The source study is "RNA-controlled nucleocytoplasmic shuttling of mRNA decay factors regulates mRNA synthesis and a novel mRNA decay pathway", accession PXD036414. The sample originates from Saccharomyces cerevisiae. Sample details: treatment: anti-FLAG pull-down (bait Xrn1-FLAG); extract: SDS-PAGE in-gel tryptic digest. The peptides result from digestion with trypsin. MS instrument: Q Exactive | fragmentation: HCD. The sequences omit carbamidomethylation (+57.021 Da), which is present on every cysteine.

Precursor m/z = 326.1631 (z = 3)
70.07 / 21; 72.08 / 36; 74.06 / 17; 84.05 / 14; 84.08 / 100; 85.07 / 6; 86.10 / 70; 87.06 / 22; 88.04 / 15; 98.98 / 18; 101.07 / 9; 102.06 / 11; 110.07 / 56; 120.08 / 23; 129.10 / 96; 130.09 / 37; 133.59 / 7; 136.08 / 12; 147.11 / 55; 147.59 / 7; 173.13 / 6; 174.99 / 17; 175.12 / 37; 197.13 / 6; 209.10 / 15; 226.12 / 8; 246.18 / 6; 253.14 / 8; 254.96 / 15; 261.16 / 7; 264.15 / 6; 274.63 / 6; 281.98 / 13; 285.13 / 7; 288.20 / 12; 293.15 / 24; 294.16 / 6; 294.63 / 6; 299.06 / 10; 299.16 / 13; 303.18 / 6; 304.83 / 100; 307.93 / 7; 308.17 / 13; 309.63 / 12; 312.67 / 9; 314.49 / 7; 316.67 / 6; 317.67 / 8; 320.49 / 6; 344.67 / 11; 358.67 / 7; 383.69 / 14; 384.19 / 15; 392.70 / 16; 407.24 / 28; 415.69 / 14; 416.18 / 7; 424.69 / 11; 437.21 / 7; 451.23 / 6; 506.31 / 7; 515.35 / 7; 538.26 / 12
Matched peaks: 147.11 -> y1 +K, 74.06 -> y1++, 261.16 -> y2 +N, 294.16 -> b2 +HR, 147.59 -> b2++, 285.13 -> b4++ +M(ox)Q, 358.67 -> b5++ +F, 415.69 -> b6++ +N, 129.10 -> y1-H2O, 130.09 -> y1-NH3, 304.83 -> prec-CH4SO+++, 84.05 -> Q-NH3 immonium, 84.08 -> K-NH3 immonium, 87.06 -> N immonium, 101.07 -> Q immonium, 110.07 -> H immonium, 120.08 -> F immonium
Match: HRM(ox)QFNK, good, 90%
Modified residues: oxidation on M3 | Mass error: -3.5 ppm | Backbone bonds with an ion: 4 of 6 | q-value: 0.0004 | Protein: RNA polymerase-associated protein RTF1 (RTF1, P53064) | Protein's organism: Saccharomyces cerevisiae | Precursor neutral mass: 975.467 Da